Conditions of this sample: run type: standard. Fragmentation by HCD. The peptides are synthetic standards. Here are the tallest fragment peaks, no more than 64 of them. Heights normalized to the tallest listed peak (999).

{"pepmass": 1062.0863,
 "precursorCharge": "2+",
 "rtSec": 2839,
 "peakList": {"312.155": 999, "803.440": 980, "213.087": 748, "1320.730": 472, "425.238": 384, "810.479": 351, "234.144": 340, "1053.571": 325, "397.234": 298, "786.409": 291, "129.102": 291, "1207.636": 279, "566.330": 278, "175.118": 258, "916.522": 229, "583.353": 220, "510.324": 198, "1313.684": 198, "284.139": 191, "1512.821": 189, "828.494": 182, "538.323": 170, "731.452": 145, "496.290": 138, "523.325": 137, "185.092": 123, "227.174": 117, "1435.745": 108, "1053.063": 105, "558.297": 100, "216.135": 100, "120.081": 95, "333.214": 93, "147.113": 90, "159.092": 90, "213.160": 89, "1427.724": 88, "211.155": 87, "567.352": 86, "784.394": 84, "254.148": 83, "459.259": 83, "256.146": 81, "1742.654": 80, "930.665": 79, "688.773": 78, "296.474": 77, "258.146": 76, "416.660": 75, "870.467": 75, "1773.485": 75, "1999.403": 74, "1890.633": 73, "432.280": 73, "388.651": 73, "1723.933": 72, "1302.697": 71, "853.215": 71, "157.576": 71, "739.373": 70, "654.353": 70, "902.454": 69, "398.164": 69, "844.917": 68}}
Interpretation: RVTAFLDIPGQDNLPPLTR
Probability: 0.90
Chemical formula: C95H155N27O28; Calculated monoisotopic mass: 2122.1535 Da; Precursor mass error: +2.1 ppm; Intensity explained: 39%; Bond coverage: 8 of 18
Marked peaks: 175.12 y1; 583.35 y5; 810.48 y7; 1053.57 y9; 1207.64 y11; 1320.73 y12; 1435.75 y13; 803.44 b7; 916.52 b8; 1313.68 b12; 1427.72 b13; 566.33 y5-NH3; 1302.70 y12-H2O; 558.30 b5-NH3; 786.41 b7-NH3; 1053.06 parent-H2O++; 398.16 int(PGQD); 120.08 F immonium